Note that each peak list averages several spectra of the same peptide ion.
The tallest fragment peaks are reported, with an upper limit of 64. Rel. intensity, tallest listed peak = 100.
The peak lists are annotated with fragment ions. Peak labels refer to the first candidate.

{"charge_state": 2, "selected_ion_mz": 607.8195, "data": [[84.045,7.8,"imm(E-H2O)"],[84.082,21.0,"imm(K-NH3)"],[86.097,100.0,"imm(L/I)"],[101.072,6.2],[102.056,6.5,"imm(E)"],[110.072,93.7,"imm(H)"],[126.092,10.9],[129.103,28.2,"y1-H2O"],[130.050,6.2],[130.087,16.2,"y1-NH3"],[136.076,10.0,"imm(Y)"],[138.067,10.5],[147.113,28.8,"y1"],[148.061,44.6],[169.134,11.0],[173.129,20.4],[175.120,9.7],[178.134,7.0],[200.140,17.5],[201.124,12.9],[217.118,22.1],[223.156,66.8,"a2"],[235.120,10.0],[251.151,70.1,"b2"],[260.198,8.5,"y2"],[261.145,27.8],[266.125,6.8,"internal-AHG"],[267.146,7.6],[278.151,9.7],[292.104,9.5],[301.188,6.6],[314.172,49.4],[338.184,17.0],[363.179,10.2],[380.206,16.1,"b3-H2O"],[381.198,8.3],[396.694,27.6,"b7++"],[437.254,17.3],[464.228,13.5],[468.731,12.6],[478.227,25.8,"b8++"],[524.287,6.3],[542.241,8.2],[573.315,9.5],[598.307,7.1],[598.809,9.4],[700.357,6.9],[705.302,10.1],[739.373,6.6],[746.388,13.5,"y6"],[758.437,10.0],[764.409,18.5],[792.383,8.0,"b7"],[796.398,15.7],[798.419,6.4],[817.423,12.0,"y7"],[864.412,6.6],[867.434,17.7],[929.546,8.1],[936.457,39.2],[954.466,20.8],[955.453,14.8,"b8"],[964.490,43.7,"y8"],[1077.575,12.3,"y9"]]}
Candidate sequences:
1) HLFAHGEYIK (0.99)
Modified residues: none | Chemical formula: C58H83N15O14 | Residues the ladder does not order: H5-E7

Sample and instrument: Biological source: Escherichia coli. Tandem mass spectra were obtained by HCD.